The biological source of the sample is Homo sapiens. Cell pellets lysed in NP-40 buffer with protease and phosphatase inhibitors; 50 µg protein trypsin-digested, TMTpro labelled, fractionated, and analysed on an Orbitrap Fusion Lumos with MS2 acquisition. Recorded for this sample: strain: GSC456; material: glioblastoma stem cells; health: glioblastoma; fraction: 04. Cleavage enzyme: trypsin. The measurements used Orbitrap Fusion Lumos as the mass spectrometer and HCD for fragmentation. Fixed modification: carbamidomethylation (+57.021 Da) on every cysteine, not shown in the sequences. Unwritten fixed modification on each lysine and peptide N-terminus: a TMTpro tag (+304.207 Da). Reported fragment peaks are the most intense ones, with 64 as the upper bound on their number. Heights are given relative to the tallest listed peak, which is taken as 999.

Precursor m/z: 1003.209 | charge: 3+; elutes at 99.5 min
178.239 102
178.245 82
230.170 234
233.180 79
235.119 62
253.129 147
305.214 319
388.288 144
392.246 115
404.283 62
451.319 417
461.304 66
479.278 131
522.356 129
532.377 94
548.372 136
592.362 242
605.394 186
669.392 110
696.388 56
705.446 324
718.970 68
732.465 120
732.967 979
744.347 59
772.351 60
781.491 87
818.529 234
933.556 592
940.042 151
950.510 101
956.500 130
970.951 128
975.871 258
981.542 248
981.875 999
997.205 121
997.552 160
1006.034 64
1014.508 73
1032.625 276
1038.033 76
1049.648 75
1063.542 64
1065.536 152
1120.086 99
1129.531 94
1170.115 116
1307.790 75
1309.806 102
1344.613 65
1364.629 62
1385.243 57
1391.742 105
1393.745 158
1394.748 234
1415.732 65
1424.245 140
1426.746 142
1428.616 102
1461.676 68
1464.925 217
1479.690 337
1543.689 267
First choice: SSILLDVKPW(ox)DDETDM(ox)AK - likely, 75%
Observed mass: 3006.605 Da
Explained peaks: p-CH4SO 3+ = 981.875; b8 2+ = 732.967; b6 = 933.556; y1 = 451.319; y10-CH4SO = 1479.690; b4 = 705.446; cleaved tag = 305.214; b7 = 1032.625; y10 = 1543.689; b3 = 592.362; b5 = 818.529; b8 = 1464.925; y3-CH4SO = 605.394; b12 2+ = 997.552; y7-CH4SO = 1065.536; b11 2+ = 940.042; b2 = 479.278; y2 = 522.356; p-H2O 3+ = 997.205; b15 2+ = 1170.115; b1 = 392.246; y3 = 669.392; y9-H2O = 1428.616; y6-CH4SO = 950.510; internal-VK = 532.377; y7 = 1129.531; b9 2+ = 781.491; y12 2+ = 1038.033; y6 = 1014.508; y12-CH4SO 2+ = 1006.034; y10 2+ = 772.351